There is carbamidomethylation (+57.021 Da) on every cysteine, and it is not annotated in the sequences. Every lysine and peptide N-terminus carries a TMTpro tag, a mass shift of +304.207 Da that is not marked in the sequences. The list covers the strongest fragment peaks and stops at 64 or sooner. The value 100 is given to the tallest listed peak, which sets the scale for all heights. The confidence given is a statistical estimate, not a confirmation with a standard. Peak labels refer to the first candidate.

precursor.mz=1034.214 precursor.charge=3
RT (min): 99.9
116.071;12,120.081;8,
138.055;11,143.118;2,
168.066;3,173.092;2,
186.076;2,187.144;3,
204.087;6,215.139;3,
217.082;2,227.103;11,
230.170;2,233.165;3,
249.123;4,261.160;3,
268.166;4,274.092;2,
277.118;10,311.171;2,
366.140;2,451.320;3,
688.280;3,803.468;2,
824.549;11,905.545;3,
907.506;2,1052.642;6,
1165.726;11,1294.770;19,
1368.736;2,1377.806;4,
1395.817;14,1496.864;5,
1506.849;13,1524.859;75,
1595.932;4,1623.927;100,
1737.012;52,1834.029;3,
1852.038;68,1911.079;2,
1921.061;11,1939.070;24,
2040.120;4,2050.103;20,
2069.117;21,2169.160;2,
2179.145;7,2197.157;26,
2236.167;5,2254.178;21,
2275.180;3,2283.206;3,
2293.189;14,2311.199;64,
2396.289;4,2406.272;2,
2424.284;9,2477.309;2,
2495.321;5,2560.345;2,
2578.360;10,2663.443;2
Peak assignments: y1 at 116.071; imm(F) at 120.081; internal-AT at 173.092; internal-TI-CO at 187.144; internal-TI at 215.139; internal-SE at 217.082; y2-H2O at 227.103; internal-IF-CO at 233.165; internal-FE-CO at 249.123; internal-IF at 261.160; internal-FE at 277.118; b9-H2O(2+) at 803.468; b2 at 824.549; b4 at 1052.642; b5 at 1165.726; b6 at 1294.770; b7-H2O at 1377.806; b7 at 1395.817; a8 at 1496.864; b8-H2O at 1506.849; b8 at 1524.859; a9 at 1595.932; b9 at 1623.927; b10 at 1737.012; b11-H2O at 1834.029; b11 at 1852.038; a12 at 1911.079; b12-H2O at 1921.061; b12 at 1939.070; b13-H2O at 2050.103; a14 at 2169.160; b14-H2O at 2179.145; b14 at 2197.157; b15-H2O at 2236.167; b15 at 2254.178; a16 at 2283.206; b16-H2O at 2293.189; b16 at 2311.199; a17 at 2396.289; b17-H2O at 2406.272; b17 at 2424.284; b18-H2O at 2477.309; b18 at 2495.321; b19-H2O at 2578.360
What it could be:
1. SKPMLETEVLDSEEGGLATIFEP - 99%
Mods: only the fixed ones; Chemical formula: C125[13C]14H224N26[15N]4O46S; Share of listed intensity explained: 89%; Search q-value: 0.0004; Protein match: Exportin-5 (Xpo5, A0A8I6AKL8); Observed mass: 3099.620 Da

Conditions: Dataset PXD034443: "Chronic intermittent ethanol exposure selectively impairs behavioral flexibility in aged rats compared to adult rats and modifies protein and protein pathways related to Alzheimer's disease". Sample species: Rattus norvegicus. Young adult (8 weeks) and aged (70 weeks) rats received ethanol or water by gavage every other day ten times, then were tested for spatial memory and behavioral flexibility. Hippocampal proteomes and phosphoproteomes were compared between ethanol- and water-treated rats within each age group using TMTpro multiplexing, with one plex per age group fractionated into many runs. Sample conditions: material: hippocampus; time: young adult (8 weeks old at start); tmt mix: ethanol gavage and water gavage rats; fraction: 20. Protein cleavage by trypsin. Spectra from Q Exactive HF.